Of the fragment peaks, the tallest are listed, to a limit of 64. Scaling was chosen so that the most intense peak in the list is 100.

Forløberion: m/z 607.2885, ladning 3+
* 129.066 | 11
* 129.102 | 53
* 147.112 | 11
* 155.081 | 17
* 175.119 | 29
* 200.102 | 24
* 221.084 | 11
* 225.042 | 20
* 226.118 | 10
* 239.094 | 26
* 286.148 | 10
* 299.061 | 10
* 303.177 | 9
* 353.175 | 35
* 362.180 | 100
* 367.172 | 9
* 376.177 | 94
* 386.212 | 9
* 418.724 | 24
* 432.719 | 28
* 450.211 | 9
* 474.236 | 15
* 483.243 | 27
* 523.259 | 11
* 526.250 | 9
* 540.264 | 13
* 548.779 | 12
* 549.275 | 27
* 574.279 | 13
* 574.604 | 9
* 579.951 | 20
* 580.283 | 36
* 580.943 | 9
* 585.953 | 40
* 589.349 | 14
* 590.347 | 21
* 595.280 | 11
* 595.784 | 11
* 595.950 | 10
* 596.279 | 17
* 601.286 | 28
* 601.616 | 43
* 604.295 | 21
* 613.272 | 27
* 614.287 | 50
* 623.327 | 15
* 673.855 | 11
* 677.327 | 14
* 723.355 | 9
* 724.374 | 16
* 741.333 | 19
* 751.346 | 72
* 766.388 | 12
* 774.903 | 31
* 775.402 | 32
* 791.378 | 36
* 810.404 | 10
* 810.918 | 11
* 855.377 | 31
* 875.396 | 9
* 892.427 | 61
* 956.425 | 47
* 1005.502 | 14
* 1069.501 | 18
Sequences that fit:
- EERQAHLTNQYM[+15.9949]QR (99%)
Intensity explained: 56%
Bonds covered: 9 of 13
Observed mass: 1818.844 Da
Explained peaks:
- b6++, 376.18
- b6, 751.35
- y7-CH4SO, 892.43
- b5, 614.29
- y7, 956.43
- parent-NH3+++, 601.62
- parent-CH4SO+++, 585.95
- y6-CH4SO, 791.38
- y6, 855.38
- y1, 175.12
- b7++, 432.72
- parent-H2O+++, 601.29
- b8++, 483.24
- y4-CH4SO, 549.28
- y4, 613.27
- int(QA), 200.10
- b10++, 604.30
- y5, 741.33
- y8, 1069.50
- b5-H2O, 596.28
- b8-H2O++, 474.24
- b9++, 540.26
- b10-NH3++, 595.78
- y2-NH3, 286.15
- y2, 303.18
- y3-CH4SO, 386.21
- y3, 450.21
- b6-H2O++, 367.17
- a6, 723.36
- y8-H2O++, 526.25

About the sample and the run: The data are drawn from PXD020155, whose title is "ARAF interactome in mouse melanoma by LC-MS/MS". The biological source of the sample is Mus musculus. Recorded for this sample: strain: NRAS-mutated mouse melanoma cells; material: cultured melanoma cells; medium: HAM F-12 with 10% fetal bovine serum; extract: anti-ARAF immunoprecipitation, on-bead tryptic digest. Enzyme used for proteolysis: trypsin. Fragment spectra were generated by HCD and measured on Q Exactive HF-X.